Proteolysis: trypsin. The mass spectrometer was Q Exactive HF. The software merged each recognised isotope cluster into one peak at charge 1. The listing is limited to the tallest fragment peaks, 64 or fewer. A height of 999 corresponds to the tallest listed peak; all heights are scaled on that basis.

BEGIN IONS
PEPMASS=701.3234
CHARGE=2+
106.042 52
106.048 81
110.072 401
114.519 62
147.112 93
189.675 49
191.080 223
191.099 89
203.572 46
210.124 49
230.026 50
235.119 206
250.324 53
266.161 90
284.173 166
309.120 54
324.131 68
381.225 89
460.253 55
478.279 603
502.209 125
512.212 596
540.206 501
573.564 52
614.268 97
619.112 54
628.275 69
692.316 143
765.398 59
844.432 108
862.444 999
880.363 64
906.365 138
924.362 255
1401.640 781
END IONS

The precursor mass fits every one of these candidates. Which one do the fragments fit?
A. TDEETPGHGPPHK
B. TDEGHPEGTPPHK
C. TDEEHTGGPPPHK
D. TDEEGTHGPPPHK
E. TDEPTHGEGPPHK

B, that is, TDEGHPEGTPPHK.

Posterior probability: 99%
Fragment ions: 862.444 y8; 1401.640 p; 478.279 y4; 512.212 a5; 540.206 b5; 110.072 imm H; 924.362 b9; 235.119 internal HP; 284.173 y2; 692.316 p-H2O++; 906.365 b9-H2O; 502.209 b10-H2O++; 844.432 y8-H2O; 147.112 y1; 266.161 y2-H2O; 381.225 y3; 628.275 b12++; 324.131 internal EGH; 765.398 y7